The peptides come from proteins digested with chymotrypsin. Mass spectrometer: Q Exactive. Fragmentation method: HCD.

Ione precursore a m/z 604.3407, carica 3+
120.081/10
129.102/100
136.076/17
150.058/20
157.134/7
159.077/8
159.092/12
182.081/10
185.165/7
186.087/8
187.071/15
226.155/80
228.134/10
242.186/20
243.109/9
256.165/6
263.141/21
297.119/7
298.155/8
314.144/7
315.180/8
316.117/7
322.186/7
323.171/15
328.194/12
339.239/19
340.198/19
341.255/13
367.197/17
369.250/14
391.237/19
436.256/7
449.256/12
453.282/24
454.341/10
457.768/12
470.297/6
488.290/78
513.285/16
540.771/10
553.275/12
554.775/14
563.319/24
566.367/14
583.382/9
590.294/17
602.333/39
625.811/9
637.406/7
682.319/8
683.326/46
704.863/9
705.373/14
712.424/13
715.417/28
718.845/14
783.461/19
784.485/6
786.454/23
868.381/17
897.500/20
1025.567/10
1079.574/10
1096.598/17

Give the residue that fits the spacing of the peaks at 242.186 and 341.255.
The residue mass of valine (V) is 99.068, which matches the gap of 99.069.

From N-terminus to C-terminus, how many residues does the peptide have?
16 residues in total.

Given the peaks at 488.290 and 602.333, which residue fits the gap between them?
The gap amounts to 114.043; the matching residue is asparagine (N) at residue mass 114.043.

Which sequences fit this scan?
IKVLEEANQAINPKLM [0.99]

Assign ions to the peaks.
150.058 y1+, 242.186 b2+, 263.141 y2+, 314.144 internal ANQ, 339.239 internal PKL, 340.198 internal NPK, 341.255 b3+, 391.237 y3+, 449.256 b8++, 453.282 internal INPK, 454.341 b4+, 470.297 internal KVLE, 488.290 y4+, 513.285 b9++, 583.382 b5+, 602.333 y5+, 712.424 b6+, 715.417 y6+, 783.461 b7+, 786.454 y7+, 897.500 b8+, 1025.567 b9+, 1079.574 b10-NH3+, 1096.598 b10+

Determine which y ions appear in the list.
y1, y2, y3, y4, y5, y6 and y7.

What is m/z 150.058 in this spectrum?
Ion: y1+. m/z: 150.058. Corresponds to the last residue (M), charge 1+.

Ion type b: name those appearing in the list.
b2, b3, b4, b5, b6, b7, b8, b9 and b10.